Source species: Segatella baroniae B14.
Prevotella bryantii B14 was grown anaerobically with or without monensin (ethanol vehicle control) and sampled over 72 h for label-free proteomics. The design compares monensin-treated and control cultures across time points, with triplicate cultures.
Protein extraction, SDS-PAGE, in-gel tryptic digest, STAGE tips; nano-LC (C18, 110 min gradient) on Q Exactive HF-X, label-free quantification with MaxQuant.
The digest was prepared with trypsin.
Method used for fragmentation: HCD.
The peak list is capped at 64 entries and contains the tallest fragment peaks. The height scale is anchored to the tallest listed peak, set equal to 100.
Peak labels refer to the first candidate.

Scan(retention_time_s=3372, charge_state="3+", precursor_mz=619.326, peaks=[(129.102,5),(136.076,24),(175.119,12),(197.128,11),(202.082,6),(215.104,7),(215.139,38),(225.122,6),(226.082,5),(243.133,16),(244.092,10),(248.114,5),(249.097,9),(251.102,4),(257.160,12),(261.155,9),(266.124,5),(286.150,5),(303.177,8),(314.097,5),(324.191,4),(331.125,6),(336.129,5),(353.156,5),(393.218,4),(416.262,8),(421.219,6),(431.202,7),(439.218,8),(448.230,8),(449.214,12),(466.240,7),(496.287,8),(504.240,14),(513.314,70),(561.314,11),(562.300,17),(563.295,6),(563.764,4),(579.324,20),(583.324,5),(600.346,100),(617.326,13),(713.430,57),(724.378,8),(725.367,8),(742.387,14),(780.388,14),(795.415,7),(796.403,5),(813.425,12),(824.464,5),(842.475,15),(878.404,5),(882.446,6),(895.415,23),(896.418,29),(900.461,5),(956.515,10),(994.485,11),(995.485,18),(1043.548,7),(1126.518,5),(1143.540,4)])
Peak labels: 600.346 y5, 513.314 y4, 713.430 y6, 136.076 Imm-Y, 579.324 b5, 562.300 b5-NH3, 842.475 y7, 742.387 b6, 449.214 b4-NH3, 813.425 b7, 175.119 y1, 257.160 y4^2+, 561.314 b5-H2O, 244.092 int NE, 956.515 y8, 249.097 b2-NH3, 496.287 y4-NH3, 303.177 y2, 448.230 b4-H2O, 724.378 b6-H2O, 416.262 y3, 725.367 b6-NH3, 466.240 b4, 1043.548 y9, 795.415 b7-H2O, 202.082 int SN, 331.125 int SNE, 882.446 b8-H2O, 336.129 b3-NH3, 353.156 b3, 796.403 b7-NH3, 824.464 y7-H2O, 266.124 b2, 286.150 y2-NH3, 226.082 int NE-H2O, 583.324 y5-NH3, 248.114 b2-H2O, 1126.518 b10-NH3, 900.461 b8, 1143.540 b10, 563.764 b10-NH3^2+
Suggested sequence: QHSIIYASNELSPIQR, 99%
Backbone bonds with an ion: 14 of 15 | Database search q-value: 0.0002 | Protein match: Dipeptidyl peptidase IV (PBR_2849, D8DT96) | Residues the ladder does not order: Q1-H2
Likely interfering peptide: ELVDYLNENK, charge 2, m/z 618.81; its peaks: 243.133 b2, 261.155 y2, 504.240 y4, 617.326 y5, 780.388 y6, 895.415 y7, 994.485 y8